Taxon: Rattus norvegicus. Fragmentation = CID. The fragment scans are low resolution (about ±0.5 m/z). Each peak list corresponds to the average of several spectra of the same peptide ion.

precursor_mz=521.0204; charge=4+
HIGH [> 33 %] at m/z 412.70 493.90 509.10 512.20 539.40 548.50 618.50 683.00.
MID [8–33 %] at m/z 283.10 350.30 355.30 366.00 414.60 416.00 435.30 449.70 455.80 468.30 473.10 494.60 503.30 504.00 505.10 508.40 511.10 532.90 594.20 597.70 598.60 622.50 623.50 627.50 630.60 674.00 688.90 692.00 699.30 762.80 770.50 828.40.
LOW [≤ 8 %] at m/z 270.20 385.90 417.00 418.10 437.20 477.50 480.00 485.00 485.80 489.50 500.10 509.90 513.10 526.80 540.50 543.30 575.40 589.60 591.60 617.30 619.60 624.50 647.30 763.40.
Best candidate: RVVIAC[+57.0215]EGTPEVPVHFDR (confidence 99%)
PTMs: carbamidomethylation on C6
Formula: C91H145N27O27S
Explained intensity: 29%
Taxon: Rattus norvegicus
Fragment matches: 437.20 [y3 +FDR] | 770.50 [y6 +PVH] | 435.30 [y7^2 +V] | 548.50 [y9^2 +PE] | 366.00 [y9^3] | 627.50 [y11^2 +GT] | 692.00 [y12^2 +E] | 355.30 [b3 +RVV] | 468.30 [b4 +I] | 539.40 [b5 +A] | 270.20 [b5^2] | 699.30 [b6 +C[+57.0215]] | 350.30 [b6^2] | 828.40 [b7 +E] | 493.90 [b9^2 +GT] | 540.50 [b5+i]